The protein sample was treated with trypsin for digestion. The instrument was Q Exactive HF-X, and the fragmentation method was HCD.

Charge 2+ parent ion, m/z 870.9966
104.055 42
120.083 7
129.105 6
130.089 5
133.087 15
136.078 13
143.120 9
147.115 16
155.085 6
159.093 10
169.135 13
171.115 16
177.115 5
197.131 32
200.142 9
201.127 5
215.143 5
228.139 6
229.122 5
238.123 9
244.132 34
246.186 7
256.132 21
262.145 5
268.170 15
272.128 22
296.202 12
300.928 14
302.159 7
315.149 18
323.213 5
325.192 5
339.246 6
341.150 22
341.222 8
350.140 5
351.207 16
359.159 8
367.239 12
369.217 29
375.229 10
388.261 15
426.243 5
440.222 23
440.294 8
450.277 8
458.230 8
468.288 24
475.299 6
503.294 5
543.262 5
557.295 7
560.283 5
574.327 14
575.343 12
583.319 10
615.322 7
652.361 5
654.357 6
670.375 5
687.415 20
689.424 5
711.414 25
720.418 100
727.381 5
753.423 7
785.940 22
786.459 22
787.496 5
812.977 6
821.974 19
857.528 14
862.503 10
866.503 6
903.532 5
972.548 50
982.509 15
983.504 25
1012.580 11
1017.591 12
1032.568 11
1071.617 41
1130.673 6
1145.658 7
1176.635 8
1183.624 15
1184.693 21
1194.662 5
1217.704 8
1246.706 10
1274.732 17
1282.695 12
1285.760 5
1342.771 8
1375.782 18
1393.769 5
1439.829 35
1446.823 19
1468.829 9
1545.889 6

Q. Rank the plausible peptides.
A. GLMPGTLVDAVIADAAVK - 0.99

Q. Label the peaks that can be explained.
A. 104.055 = imm(M); 129.105 = y1-H2O; 130.089 = y1-NH3; 143.120 = a2; 147.115 = y1; 171.115 = b2; 238.123 = int PGT-H2O; 246.186 = y2; 256.132 = int PGT; 302.159 = b3; 369.217 = int PGTL; 388.261 = y4; 503.294 = y5; 557.295 = y6-NH3; 574.327 = y6; 583.319 = int PGTLVD; 652.361 = b7-H2O; 670.375 = b7; 687.415 = y7; 711.414 = y15-H2O++; 720.418 = y15++; 785.940 = y16++; 857.528 = y9; 972.548 = y10; 1071.617 = y11; 1184.693 = y12; 1285.760 = y13; 1342.771 = y14; 1439.829 = y15
Looks chimeric with: VPVATGSLTELVTVLDK [z=2] - 197.131 = b2; 262.145 = y2; 296.202 = b3; 367.239 = b4; 375.229 = y3; 468.288 = b5; 575.343 = y5; 1017.591 = y9; 1274.732 = y12; 1375.782 = y13; 1446.823 = y14; 1545.889 = y15